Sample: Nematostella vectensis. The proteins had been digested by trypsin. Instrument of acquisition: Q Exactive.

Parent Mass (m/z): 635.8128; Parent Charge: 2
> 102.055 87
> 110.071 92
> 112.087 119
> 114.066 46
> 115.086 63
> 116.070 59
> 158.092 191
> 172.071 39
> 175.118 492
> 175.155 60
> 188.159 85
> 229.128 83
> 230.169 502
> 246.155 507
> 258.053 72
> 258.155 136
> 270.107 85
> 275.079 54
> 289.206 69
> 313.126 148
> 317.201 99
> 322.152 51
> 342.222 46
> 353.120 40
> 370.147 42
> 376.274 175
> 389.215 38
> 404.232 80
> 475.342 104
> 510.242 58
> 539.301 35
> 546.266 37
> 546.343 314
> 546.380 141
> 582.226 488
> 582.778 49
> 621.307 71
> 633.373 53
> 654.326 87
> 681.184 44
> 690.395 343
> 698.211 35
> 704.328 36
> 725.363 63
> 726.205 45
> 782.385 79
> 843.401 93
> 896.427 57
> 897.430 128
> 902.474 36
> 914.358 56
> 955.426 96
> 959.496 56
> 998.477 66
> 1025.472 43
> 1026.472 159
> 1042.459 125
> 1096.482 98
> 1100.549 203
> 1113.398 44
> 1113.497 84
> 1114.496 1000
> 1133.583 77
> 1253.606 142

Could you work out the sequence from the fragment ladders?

The precursor at m/z 635.8128 with charge 2+ has a neutral mass of 1269.611 Da.

The y ladder begins at 19.018 (water plus a proton) and is read from the C-terminus:
y1 175.118: +156.100 = R
y2 246.155: +71.037 = A
y ion 704.328: +458.173 = an unassigned stretch
What remains between the final y ion and the whole peptide (MH+)? 566.29 = an unassigned stretch

Beginning at a proton (1.007), read the b ions from the N-terminus:
b1 317.201: +316.194 = S with the terminal +229.16
b2 404.232: +87.031 = S
b4 654.326: +250.094 = perhaps S + Y (order unknown)
b5 725.363: +71.037 = A
b6 782.385: +57.022 = G
b7 896.427: +114.042 = N
b8 1025.472: +129.045 = E
Beyond the last b ion, up to the whole peptide (MH+, less water): 227.14 = perhaps A + R, or L/I + N, or Q + V (order unknown)

Joining the ladders at b 404.232 and y 704.328: 163.07 = Y
Joining the ladders at b 654.326 and y 704.328: 87.03 = S

The matching peptide is (tmt)-SSYSAGNEAR; 1269.615 Da is its calculated mass.

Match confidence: 99%
Fragment ions: 102.055 -> immonium E | 112.087 -> immonium R-NH3 | 158.092 -> y1-NH3+ | 175.118 -> y1+ | 229.128 -> y2-NH3+ | 230.169 -> intact tag | 246.155 -> y2+ | 289.206 -> a1+ | 317.201 -> b1+ | 404.232 -> b2+ | 539.301 -> a3+ | 654.326 -> b4+ | 704.328 -> y7+ | 725.363 -> b5+ | 782.385 -> b6+ | 896.427 -> b7+ | 1025.472 -> b8+